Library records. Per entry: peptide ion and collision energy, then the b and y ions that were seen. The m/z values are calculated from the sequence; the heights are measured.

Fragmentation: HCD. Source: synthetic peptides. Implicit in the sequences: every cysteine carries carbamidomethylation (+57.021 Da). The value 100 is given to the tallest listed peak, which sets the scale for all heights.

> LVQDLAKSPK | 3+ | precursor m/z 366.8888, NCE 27
147.113 ... 14 y1 / 213.160 ... 23 b2 / 244.166 ... 37 y2 / 265.668 ... 5 y5 2+ / 322.211 ... 19 y6 2+ / 331.198 ... 42 y3 /
379.724 ... 12 y7 2+ / 428.250 ... 5 b8 2+ / 443.753 ... 70 y8 2+ / 456.245 ... 7 b4 / 459.293 ... 21 y4 / 493.287 ... 100 y9 2+ /
530.330 ... 47 y5 / 643.414 ... 30 y6 / 758.441 ... 79 y7 / 886.499 ... 9 y8

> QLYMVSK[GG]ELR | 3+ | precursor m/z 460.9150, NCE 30
175.119 ... 24 y1 / 242.150 ... 11 b2 / 288.203 ... 47 y2 / 330.195 ... 10 y4 2+ / 373.711 ... 46 y5 2+ / 405.213 ... 17 b3 /
417.246 ... 85 y3 / 423.246 ... 25 y6 2+ / 488.766 ... 11 y7 2+ / 536.254 ... 6 b4 / 570.297 ... 18 y8 2+ / 635.322 ... 2 b5 /
659.383 ... 33 y4 / 746.416 ... 100 y5 / 845.484 ... 41 y6 / 976.524 ... 10 y7

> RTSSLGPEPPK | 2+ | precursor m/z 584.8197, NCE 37
147.113 ... 6 y1 / 244.166 ... 48 y2 / 301.666 ... 3 b6 2+ / 341.218 ... 94 y3 / 350.193 ... 4 b7 2+ / 414.714 ... 3 b8 2+ /
432.220 ... 3 b4 / 463.241 ... 2 b9 2+ / 545.304 ... 8 b5 / 567.314 ... 1 y5 / 602.326 ... 33 b6 / 624.335 ... 2 y6 /
699.378 ... 5 b7 / 828.421 ... 100 b8 / 925.474 ... 4 b9

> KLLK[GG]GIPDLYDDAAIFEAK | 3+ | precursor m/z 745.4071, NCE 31
147.113 ... 9 y1 / 218.150 ... 18 y2 / 242.186 ... 4 b2 / 347.193 ... 12 y3 / 355.270 ... 7 b3 / 384.261 ... 2 b6 2+ /
432.787 ... 5 b7 2+ / 490.300 ... 8 b8 2+ / 494.261 ... 40 y4 / 546.842 ... 34 b9 2+ / 571.772 ... 3 y10 2+ / 597.408 ... 13 b4 /
607.345 ... 26 y5 / 628.374 ... 9 b10 2+ / 654.430 ... 9 b5 / 678.382 ... 35 y6 / 685.888 ... 5 b11 2+ / 734.354 ... 50 y13 2+ /
743.401 ... 5 b12 2+ / 749.419 ... 29 y7 / 767.514 ... 100 b6 / 778.920 ... 8 b13 2+ / 814.438 ... 8 b14 2+ / 864.446 ... 41 y8 /
870.980 ... 2 b15 2+ / 940.475 ... 1 y16 2+ / 997.017 ... 2 y17 2+ / 1092.678 ... 34 b9 / 1142.536 ... 48 y10 / 1255.620 ... 8 y11 /
1370.647 ... 8 y12 / 1467.700 ... 10 y13

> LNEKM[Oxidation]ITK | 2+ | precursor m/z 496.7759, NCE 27
147.113 ... 88 y1 / 228.134 ... 44 b2 / 248.160 ... 31 y2 / 357.177 ... 12 b3 / 383.212 ... 12 y6 2+ / 440.234 ... 100 y7 2+ /
485.272 ... 12 b4 / 508.280 ... 12 y4 / 632.307 ... 19 b5 / 636.375 ... 31 y5 / 745.391 ... 19 b6 / 765.417 ... 62 y6 /
879.460 ... 25 y7

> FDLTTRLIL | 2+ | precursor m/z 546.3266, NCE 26
132.102 ... 27 y1 / 245.186 ... 14 y2 / 263.103 ... 73 b2 / 367.695 ... 11 b6 2+ / 376.187 ... 15 b3 / 415.279 ... 6 y7 2+ /
424.237 ... 35 b7 2+ / 477.234 ... 5 b4 / 480.779 ... 10 b8 2+ / 514.371 ... 7 y4 / 615.419 ... 43 y5 / 716.466 ... 98 y6 /
734.383 ... 16 b6 / 829.551 ... 100 y7 / 847.467 ... 80 b7 / 944.578 ... 38 y8 / 960.551 ... 44 b8

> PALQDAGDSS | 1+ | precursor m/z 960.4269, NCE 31
169.097 ... 94 b2 / 282.181 ... 80 b3 / 410.240 ... 96 b4 / 525.267 ... 100 b5 / 596.304 ... 25 b6 / 653.325 ... 10 b7 /
679.253 ... 19 y7 / 768.352 ... 57 b8 / 792.337 ... 17 y8 / 855.384 ... 14 b9

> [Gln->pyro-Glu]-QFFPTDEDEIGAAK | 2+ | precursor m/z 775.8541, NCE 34
147.113 ... 26 y1 / 218.150 ... 31 y2 / 259.108 ... 4 b2 / 289.187 ... 14 y3 / 346.208 ... 63 y4 / 406.176 ... 3 b3 /
459.293 ... 32 y5 / 573.270 ... 100 y11 2+ / 588.335 ... 26 y6 / 646.804 ... 7 y12 2+ / 703.362 ... 25 y7 / 832.405 ... 30 y8 /
947.432 ... 80 y9 / 1048.479 ... 91 y10 / 1145.532 ... 56 y11

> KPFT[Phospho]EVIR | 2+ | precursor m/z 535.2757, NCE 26
175.119 ... 39 y1 / 226.155 ... 77 b2 / 288.203 ... 18 y2 / 373.223 ... 14 b3 / 387.271 ... 17 y3 / 471.228 ... 100 y7 2+ /
516.314 ... 41 y4 / 683.280 ... 7 b5 / 697.328 ... 15 y5 / 782.348 ... 16 b6 / 844.396 ... 40 y6 / 895.432 ... 22 b7 /
941.449 ... 79 y7

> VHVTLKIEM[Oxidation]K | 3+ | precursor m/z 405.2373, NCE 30
147.113 ... 16 y1 / 237.135 ... 100 b2 / 268.641 ... 6 y4 2+ / 294.148 ... 23 y2 / 332.689 ... 8 y5 2+ / 336.203 ... 20 b3 /
389.231 ... 7 y6 2+ / 423.191 ... 17 y3 / 437.251 ... 16 b4 / 439.754 ... 16 y7 2+ / 460.782 ... 1 b8 2+ / 489.289 ... 25 y8 2+ /
536.275 ... 36 y4 / 550.335 ... 8 b5 / 557.818 ... 21 y9 2+ / 664.370 ... 14 y5 / 678.430 ... 2 b6 / 777.454 ... 8 y6 /
878.502 ... 15 y7 / 977.570 ... 3 y8

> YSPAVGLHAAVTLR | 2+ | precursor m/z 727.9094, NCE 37
175.119 ... 23 y1 / 251.103 ... 9 b2 / 288.203 ... 4 y2 / 348.155 ... 2 b3 / 384.230 ... 27 y7 2+ / 389.251 ... 9 y3 /
419.193 ... 10 b4 / 440.772 ... 3 y8 2+ / 469.283 ... 15 y9 2+ / 488.319 ... 8 y4 / 518.817 ... 22 y10 2+ / 554.335 ... 13 y11 2+ /
559.356 ... 27 y5 / 602.862 ... 42 y12 2+ / 630.393 ... 57 y6 / 646.378 ... 12 y13 2+ / 688.366 ... 2 b7 / 767.452 ... 82 y7 /
880.536 ... 17 y8 / 937.558 ... 100 y9 / 1036.626 ... 33 y10 / 1107.663 ... 20 y11 / 1204.716 ... 22 y12

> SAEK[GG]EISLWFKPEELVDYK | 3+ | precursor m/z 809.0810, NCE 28
147.113 ... 13 y1 / 159.076 ... 19 b2 / 288.119 ... 9 b3 / 310.176 ... 58 y2 / 425.203 ... 12 y3 / 496.750 ... 9 y8 2+ /
524.271 ... 4 y4 / 530.257 ... 17 b4 / 560.798 ... 16 y9 2+ / 634.332 ... 11 y10 2+ / 637.356 ... 6 y5 / 659.299 ... 10 b5 /
727.372 ... 22 y11 2+ / 766.398 ... 5 y6 / 772.384 ... 17 b6 / 783.914 ... 12 y12 2+ / 827.430 ... 46 y13 2+ / 859.416 ... 7 b7 /
883.972 ... 43 y14 2+ / 895.441 ... 7 y7 / 948.493 ... 75 y15 2+ / 951.486 ... 3 b15 2+ / 972.500 ... 15 b8 / 992.494 ... 100 y8 /
1058.533 ... 19 b17 2+ / 1069.562 ... 36 y16 2+ / 1120.589 ... 15 y9 / 1134.083 ... 21 y17 2+ / 1158.579 ... 10 b9 / 1267.657 ... 14 y10 /
1305.647 ... 11 b10 / 1453.736 ... 6 y11

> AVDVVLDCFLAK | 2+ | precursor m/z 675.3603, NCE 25
147.113 ... 7 y1 / 171.113 ... 36 b2 / 218.150 ... 16 y2 / 286.140 ... 90 b3 / 331.234 ... 6 y3 / 385.208 ... 84 b4 /
478.302 ... 5 y4 / 483.260 ... 5 y8 2+ / 484.277 ... 33 b5 / 532.794 ... 2 y9 2+ / 590.308 ... 2 y10 2+ / 597.361 ... 7 b6 /
638.333 ... 14 y5 / 712.388 ... 2 b7 / 753.360 ... 50 y6 / 866.444 ... 100 y7 / 965.512 ... 81 y8 / 1019.487 ... 2 b9 /
1064.581 ... 14 y9 / 1132.571 ... 2 b10 / 1179.608 ... 41 y10